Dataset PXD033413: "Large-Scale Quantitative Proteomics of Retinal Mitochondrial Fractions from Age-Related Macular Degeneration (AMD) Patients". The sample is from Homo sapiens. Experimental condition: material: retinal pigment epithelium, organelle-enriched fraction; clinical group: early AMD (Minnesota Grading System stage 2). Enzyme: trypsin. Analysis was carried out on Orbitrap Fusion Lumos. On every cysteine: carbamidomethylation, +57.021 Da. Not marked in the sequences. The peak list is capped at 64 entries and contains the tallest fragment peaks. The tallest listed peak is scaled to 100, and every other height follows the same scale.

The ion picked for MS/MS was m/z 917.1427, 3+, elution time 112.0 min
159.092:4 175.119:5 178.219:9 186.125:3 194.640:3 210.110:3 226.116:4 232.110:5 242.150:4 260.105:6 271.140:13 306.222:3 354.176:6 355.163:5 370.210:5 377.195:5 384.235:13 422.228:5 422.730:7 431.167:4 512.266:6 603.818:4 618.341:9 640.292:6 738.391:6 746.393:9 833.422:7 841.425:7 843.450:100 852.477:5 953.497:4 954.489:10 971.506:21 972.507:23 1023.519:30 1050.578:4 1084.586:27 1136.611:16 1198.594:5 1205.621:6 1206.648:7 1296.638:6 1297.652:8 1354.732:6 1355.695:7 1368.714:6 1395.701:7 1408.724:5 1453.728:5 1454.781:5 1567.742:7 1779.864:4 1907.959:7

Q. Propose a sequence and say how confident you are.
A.
1. NLRPEQLGDICVGNVLQPGAGAIMAR: 99%

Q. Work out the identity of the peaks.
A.
175.119	y1
377.195	y3
618.341	y6
746.393	y8
843.450	y9
422.228	y9^2
971.506	y10
1084.586	y11
1354.732	y14
384.235	b3
738.391	b6
1023.519	b9
512.266	b9^2
1136.611	b10
1296.638	b11
1395.701	b12
833.422	b15^2
954.489	y10-NH3
226.116	internal-QP
232.110	internal-CV-CO
242.150	internal-QL
260.105	internal-CV
271.140	internal-VGN
354.176	internal-QPGA
355.163	internal-PEQ
370.210	internal-VGNV
431.167	internal-CVGN
640.292	internal-PEQLGD
972.507	y10+i
1297.652	b11+i

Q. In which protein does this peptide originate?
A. 3-ketoacyl-CoA thiolase, peroxisomal (ACAA1, P09110), residues 77 to 102.

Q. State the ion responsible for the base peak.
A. m/z 843.450 is labelled y9, which refers to the last 9 residues (PGAGAIMAR), charge 1+.

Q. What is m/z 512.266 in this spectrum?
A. The peak at m/z 512.266 belongs to b9^2, i.e. the first 9 residues (NLRPEQLGD), charge 2+.